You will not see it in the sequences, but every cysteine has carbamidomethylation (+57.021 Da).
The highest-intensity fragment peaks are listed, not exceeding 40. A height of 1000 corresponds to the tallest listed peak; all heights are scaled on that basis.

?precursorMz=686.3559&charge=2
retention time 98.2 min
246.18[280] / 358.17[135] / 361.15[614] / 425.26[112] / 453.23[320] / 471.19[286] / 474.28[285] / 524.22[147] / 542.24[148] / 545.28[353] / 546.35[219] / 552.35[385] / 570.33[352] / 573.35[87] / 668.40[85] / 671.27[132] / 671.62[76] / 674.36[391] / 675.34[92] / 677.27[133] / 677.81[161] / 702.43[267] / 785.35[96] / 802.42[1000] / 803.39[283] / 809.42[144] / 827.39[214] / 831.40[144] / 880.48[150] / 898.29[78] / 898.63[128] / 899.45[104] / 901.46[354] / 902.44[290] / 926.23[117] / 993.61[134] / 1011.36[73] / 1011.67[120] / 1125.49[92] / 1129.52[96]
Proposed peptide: ELDLVQEAIDAR
Chance of being right: 0.99
Also possible: -
PTMs: none | Elemental formula: C58H98N16O22 | Theoretical neutral mass: 1370.7042 Da | Error: -5.0 ppm | Organism: Prymnesium parvum | Observed mass: 1370.697 Da
Fragment assignments: y2 at 246.18, b3 at 358.17, y3 at 361.15, b4-H2O at 453.23, b4 at 471.19, y4 at 474.28, a5 at 542.24, y5 at 545.28, b5-H2O at 552.35, b5 at 570.33, y6 at 674.36, y6 isotope at 675.34, parent-H2O^2 at 677.27, y7-NH3 at 785.35, y7 at 802.42, y7 isotope at 803.39, b7-H2O at 809.42, b7 at 827.39, b8-H2O at 880.48, b8 at 898.29, y8 at 901.46, b9-H2O at 993.61, b9 at 1011.67, y10 at 1129.52

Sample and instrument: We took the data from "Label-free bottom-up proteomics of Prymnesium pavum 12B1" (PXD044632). Species: Prymnesium parvum. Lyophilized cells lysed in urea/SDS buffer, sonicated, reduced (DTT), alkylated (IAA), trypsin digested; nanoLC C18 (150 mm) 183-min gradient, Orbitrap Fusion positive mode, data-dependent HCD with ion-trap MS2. Conditions of this sample: strain: 12B1; material: lyophilized cell pellet; extract: tryptic peptides (urea/SDS lysate). The digesting enzyme was trypsin. Fragment spectra were generated by CID and measured on Orbitrap Fusion. MS2 resolution: low (0.5 m/z tolerance).